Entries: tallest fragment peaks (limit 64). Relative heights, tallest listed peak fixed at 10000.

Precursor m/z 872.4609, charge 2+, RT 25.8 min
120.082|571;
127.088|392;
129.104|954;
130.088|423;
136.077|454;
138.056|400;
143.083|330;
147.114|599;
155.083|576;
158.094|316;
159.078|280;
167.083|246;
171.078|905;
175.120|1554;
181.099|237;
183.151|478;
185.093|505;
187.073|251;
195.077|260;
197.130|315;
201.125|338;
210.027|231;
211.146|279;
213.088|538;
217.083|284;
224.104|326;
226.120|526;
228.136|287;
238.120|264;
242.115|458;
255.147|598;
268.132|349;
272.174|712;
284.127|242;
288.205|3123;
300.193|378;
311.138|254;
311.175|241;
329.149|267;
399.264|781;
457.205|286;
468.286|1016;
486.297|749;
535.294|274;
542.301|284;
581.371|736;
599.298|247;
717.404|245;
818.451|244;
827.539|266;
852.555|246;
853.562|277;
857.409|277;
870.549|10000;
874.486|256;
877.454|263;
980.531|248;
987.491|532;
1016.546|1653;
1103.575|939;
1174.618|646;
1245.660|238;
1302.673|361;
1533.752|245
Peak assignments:
y1: 175.120
y2: 288.205
y7: 717.404
y8: 818.451
y10: 1016.546
y11: 1103.575
y12: 1174.618
y13: 1245.660
y14: 1302.673
y17: 1533.752
b2: 211.146
y1-NH3: 158.094
a2: 183.151
int. PSG-H2O: 224.104
int. PSG: 242.115
int. PSGS: 329.149
int. PSGSGA: 457.205
Plausible peptides:
  LPSGSGAASPTTGSAVDIR (confidence 99%)
Modifications: none; Calculated monoisotopic mass: 1742.8799 Da; Share of listed intensity explained: 28%; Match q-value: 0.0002; Protein: AHNAK nucleoprotein (Ahnak, A0ABK0LFP9); Residues: 244-262; Neutral mass: 1742.907 Da; Order taken from the database: L1-P2, S3-S5, P10-T11, G13-D17

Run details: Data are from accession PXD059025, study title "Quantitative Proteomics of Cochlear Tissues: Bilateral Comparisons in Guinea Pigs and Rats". Species in the dataset: Rattus norvegicus and Cavia porcellus. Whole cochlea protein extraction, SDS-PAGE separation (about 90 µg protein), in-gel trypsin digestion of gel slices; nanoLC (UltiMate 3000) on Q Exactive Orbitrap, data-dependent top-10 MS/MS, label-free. Recorded for this sample: run type: fraction series; material: cochlea (whole tissue); health: healthy; extract: SDS-PAGE in-gel trypsin digest; fraction: gel slice 2. Cleaved with trypsin. For these measurements the instrument was Q Exactive and fragmentation was done by HCD.